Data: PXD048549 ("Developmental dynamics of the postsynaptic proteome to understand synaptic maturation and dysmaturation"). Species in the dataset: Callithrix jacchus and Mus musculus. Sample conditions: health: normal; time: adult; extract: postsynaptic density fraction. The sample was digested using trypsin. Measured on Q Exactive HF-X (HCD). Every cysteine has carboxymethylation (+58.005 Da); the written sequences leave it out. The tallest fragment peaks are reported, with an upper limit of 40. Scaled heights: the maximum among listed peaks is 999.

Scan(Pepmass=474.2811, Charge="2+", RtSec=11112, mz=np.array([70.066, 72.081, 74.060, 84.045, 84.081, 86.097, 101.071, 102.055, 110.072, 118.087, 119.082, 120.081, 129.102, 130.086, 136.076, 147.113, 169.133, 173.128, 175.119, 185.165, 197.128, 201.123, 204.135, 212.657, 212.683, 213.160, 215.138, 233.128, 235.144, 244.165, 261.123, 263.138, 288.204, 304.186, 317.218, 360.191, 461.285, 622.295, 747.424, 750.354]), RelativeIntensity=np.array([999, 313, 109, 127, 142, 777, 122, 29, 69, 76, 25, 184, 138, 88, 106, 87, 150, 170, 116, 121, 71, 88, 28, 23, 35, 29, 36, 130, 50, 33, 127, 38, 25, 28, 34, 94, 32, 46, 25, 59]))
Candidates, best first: unidentified
Neutral mass: 946.548 Da